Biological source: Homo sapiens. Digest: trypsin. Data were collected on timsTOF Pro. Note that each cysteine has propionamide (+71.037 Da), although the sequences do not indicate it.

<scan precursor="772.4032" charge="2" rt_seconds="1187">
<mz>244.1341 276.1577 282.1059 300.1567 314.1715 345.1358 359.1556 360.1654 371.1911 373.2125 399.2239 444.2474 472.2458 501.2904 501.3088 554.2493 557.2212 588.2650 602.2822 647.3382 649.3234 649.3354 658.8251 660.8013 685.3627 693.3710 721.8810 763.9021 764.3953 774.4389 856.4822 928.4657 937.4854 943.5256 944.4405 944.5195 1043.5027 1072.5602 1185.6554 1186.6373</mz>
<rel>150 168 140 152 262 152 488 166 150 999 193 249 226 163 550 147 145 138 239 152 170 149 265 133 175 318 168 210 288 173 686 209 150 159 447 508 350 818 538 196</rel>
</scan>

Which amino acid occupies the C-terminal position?
Lysine, written K.

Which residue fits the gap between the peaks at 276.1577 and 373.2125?
Here the gap is 97.0548, a match for proline (P) with its residue mass of 97.0528.

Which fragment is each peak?
  276.1577 y2
  373.2125 y3
  501.3088 y4
  856.4822 y8
  943.5256 y9
  1072.5602 y10
  1185.6554 y11
  693.3710 y13++
  721.8810 y14++
  359.1556 b4
  472.2458 b5
  944.4405 b10
  1043.5027 b11
  649.3354 y12-NH3++
  444.2474 a5
  763.9021 precursor-NH3++
  314.1715 internal AEI

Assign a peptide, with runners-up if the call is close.
TGAEIESGAQVKPEK
Probability: 99%

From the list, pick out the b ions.
b4, b5, b10 and b11.

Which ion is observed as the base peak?
m/z 373.2125 is identified as y3, representing the last 3 residues (PEK), charge 1+.

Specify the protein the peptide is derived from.
G-protein coupled receptor-associated sorting protein 1 (GPRASP1, Q5JY77), residues 2 to 16.